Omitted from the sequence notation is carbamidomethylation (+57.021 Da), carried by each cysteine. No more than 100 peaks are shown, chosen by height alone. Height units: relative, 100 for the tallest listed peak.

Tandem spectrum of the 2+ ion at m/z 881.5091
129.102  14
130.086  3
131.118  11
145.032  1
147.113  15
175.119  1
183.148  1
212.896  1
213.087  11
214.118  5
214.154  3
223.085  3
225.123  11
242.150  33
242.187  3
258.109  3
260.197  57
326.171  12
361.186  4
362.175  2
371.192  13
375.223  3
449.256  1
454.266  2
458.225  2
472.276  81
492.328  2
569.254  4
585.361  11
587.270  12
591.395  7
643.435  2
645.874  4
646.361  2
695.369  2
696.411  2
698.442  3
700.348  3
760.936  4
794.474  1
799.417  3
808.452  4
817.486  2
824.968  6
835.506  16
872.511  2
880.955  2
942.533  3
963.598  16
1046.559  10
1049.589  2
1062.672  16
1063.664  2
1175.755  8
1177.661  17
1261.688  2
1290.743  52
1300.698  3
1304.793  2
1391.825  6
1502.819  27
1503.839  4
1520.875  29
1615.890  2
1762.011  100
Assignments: y1-H2O = 129.102, y1-NH3 = 130.086, y1 = 147.113, int(PD) = 213.087, a2 = 214.154, b2-NH3 = 225.123, b2 = 242.150, y2-H2O = 242.187, int(QE) = 258.109, y2 = 260.197, int(LPD) = 326.171, b3 = 371.192, y3 = 375.223, y4-H2O = 454.266, b4 = 458.225, y4 = 472.276, int(KHLL) = 492.328, b5-H2O = 569.254, y5 = 585.361, b5 = 587.270, b11 2+ = 645.874, y12 2+ = 696.411, y6 = 698.442, b6 = 700.348, y13 2+ = 760.936, b7 = 799.417, b14 2+ = 808.452, y7-H2O = 817.486, y14 2+ = 824.968, y7 = 835.506, prec-H2O 2+ = 872.511, y8 = 963.598, b9-H2O = 1046.559, y9 = 1062.672, y10 = 1175.755, b10 = 1177.661, b11 = 1290.743, y11 = 1304.793, y12 = 1391.825, b13 = 1502.819, y13 = 1520.875, b14 = 1615.890, prec = 1762.011
Call: IQESEIVKHLLPDIK 0.99
Formula: C80H136N20O24
Precursor mass error: +0.0 ppm
Share of listed intensity explained: 91%
Protein match: Small ribosomal subunit protein uS5 (rps5p, A0A060HQ02)
Location: 42-56
Taxon: Nitrososphaera viennensis

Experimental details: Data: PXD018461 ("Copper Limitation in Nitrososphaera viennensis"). Sampled organism(s): Nitrososphaera viennensis EN76. Experimental condition: strain: EN76; material: cells; treatment: copper limitation (TETA chelator); time: 13 days; extract: TRIzol protein extract. The digesting enzyme was trypsin. The data come from Q Exactive Plus. Fragment peaks have been charge-reduced to 1+ wherever their charge could be determined.